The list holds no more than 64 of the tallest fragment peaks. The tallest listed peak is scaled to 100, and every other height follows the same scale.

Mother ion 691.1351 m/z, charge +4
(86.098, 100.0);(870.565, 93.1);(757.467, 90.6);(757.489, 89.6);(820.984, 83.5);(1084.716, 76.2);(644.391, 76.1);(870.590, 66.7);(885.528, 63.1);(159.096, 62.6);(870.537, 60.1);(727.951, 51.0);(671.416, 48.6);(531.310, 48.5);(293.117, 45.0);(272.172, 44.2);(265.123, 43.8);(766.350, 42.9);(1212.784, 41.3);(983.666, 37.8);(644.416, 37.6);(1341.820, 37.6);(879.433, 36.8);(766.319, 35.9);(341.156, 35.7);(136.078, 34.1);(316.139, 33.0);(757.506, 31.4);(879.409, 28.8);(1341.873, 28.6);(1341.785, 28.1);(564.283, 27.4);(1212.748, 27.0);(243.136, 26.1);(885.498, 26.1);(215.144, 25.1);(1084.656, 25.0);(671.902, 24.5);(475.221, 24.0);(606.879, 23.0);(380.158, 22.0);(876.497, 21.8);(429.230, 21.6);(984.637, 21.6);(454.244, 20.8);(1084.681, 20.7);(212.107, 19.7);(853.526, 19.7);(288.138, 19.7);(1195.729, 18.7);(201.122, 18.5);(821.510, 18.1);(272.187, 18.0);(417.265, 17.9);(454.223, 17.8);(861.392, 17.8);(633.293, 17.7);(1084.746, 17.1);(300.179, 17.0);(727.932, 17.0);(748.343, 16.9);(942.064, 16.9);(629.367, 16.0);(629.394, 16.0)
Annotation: 86.10 [L/I immonium]; 136.08 [Y immonium]; 243.14 [internal LE]; 265.12 [a2]; 293.12 [b2]; 417.27 [y3]; 475.22 [b4-H2O]; 531.31 [y4]; 606.88 [y10^2]; 633.29 [b6-H2O]; 644.39 [y5]; 727.93 [y12^2]; 757.47 [y6]; 766.32 [b7]; 820.98 [y13^2]; 853.53 [y7-NH3]; 861.39 [b8-H2O]; 870.57 [y7]; 876.50 [y14-H2O^2]; 879.41 [b8]; 885.50 [y14^2]; 1084.68 [y9]; 1195.73 [y10-NH3]; 1212.75 [y10]; 1341.79 [y11]
Peptide: YESLASDLLEWIEQTIIILNNRK
Estimated probability: 99%
Other contenders: none
PTMs: none | Mass error: +15.0 ppm | Matched intensity: 43% | Cleavages seen: 14 of 22 | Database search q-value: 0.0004 | Protein: Spectrin beta chain, non-erythrocytic 1 (SPTBN1, Q01082) | Location: 307-329 | Species: Homo sapiens | Stretches of unproven order: Y1-E2, S3-D7, T15-I16, N21-K23

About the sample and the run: Organism: Homo sapiens. Raw data were re-searched with three search engines and a combined score under target-decoy FDR control. Runs are repeated analyses of the same fibroblast line, with no experimental groups. Human dermal fibroblast proteome digested, analysed without prefractionation on a two-meter-long monolithic silica C18 capillary column coupled to a TripleTOF 5600; searched with ProteinPilot, X!Tandem and Comet at 1% FDR. The peptides result from digestion with trypsin. Acquisition was done on TripleTOF 5600.